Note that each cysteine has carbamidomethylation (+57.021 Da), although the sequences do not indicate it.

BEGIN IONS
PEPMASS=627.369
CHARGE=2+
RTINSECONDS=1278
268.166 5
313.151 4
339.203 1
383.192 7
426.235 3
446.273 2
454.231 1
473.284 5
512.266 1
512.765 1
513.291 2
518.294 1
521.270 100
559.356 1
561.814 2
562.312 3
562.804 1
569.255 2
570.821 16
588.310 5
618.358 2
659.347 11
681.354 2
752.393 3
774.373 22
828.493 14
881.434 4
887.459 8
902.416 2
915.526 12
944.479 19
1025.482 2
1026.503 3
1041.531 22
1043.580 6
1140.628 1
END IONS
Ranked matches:
1. LPQSPTALGLTR - probable
Modified residues: none
Chemical formula: C55H96N16O17
Explained intensity: 23%
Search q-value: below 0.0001
Peak assignments: 446.273 -> y4, 559.356 -> y5, 828.493 -> y8, 915.526 -> y9, 1043.580 -> y10, 1140.628 -> y11, 570.821 -> y11^2+, 339.203 -> b3, 426.235 -> b4, 513.291 -> y10-18^2+, 561.814 -> y11-18^2+, 562.312 -> y11-17^2+, 618.358 -> precursor-18^2+, 313.151 -> PQS internal
Probably co-isolated: LVPGIDADNLAR (2+, m/z 627.34): 473.284 -> y4, 588.310 -> y5, 659.347 -> y6, 774.373 -> y7, 887.459 -> y8, 944.479 -> y9, 1041.531 -> y10

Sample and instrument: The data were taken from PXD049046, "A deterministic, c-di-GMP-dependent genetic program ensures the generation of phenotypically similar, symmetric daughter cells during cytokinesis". Sample source (organism): Myxococcus xanthus. Cells with biotin 100 µM and cephalexin 35 µg/ml for 4 h; RIPA lysis, streptavidin bead enrichment, on-bead trypsin digest, C18 desalting; nanoLC C18 40 min gradient, Orbitrap Exploris 480, data-dependent acquisition. Recorded for this sample: material: cells; treatment: biotin 100 µM and cephalexin 35 µg/ml; time: 4 h; medium: 1% CTT liquid medium; extract: streptavidin enrichment of biotinylated proteins, on-bead tryptic digest. Proteolytic enzyme: trypsin. Fragmentation by HCD; spectra measured on Orbitrap Exploris 480.